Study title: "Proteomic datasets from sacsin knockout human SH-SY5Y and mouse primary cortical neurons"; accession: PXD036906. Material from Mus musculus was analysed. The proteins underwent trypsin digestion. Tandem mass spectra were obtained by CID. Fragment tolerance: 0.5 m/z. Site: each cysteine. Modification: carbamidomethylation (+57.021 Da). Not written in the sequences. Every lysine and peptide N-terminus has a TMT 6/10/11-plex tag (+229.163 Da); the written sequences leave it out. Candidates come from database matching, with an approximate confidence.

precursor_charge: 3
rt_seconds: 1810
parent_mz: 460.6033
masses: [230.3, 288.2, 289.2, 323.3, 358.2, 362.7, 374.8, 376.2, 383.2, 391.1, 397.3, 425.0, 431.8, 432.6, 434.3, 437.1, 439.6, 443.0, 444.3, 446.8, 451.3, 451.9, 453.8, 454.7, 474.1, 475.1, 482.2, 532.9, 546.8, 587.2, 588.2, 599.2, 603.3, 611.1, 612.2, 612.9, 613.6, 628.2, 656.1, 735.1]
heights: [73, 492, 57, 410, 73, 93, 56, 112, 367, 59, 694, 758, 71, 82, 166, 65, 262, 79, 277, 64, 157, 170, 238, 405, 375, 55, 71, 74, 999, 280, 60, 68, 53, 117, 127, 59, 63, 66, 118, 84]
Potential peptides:
  QLQGHLGEIR (0.99)
Modifications: only the fixed ones
Elemental formula: C57[13C]4H103N18[15N]O17
Matched intensity: 52%
Backbone bonds with an ion: 8 of 9
Protein's organism: Mus musculus
Measured neutral mass: 1378.788 Da
Residues whose order the peaks leave open: L2-Q3
Peaks accounted for:
546.8	b8^2
397.3	b5^2
288.2	y2
454.7	prec-H2O^3
474.1	y4
587.2	y5
453.8	b6^2
656.1	b4
362.7	y6^2
358.2	b1
482.2	b7^2
599.2	b3
588.2	y5 M+1
391.1	y7^2
475.1	y4 M+1
603.3	b9^2